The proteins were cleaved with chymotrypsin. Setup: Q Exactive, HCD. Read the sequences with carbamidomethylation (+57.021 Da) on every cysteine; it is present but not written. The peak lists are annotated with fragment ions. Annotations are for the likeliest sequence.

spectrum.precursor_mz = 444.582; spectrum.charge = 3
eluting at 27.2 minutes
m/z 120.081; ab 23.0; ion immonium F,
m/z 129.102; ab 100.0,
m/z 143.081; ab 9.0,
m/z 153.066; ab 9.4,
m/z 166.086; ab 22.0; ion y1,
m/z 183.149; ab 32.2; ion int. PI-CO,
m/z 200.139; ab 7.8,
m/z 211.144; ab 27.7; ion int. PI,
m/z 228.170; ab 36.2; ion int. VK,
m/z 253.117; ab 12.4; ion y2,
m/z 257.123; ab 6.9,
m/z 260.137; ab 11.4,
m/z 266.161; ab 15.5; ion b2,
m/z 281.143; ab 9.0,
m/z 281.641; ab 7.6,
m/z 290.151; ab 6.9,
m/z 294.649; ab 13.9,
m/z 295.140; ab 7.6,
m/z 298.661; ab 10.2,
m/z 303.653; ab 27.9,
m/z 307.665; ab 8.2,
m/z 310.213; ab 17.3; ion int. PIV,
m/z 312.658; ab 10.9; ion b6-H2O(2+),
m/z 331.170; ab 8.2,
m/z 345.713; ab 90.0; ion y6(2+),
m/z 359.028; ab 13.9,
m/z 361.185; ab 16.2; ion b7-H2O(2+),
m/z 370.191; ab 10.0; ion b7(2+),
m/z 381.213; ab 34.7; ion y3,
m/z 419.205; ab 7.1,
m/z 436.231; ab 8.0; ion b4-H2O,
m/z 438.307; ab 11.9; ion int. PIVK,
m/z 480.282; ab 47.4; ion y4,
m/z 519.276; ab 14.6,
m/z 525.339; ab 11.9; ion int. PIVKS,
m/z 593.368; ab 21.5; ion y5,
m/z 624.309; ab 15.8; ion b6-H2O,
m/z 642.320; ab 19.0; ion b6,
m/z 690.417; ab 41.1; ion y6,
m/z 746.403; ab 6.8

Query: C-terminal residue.
That is phenylalanine (F).

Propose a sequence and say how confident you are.
#1 HKTSTSPIVKSF (confident, 99%)

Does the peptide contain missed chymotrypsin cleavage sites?
None present.

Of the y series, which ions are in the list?
y1, y2, y3, y4, y5 and y6.

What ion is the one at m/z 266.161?
m/z 266.161, ion b2, the first 2 residues (HK), charge 1+.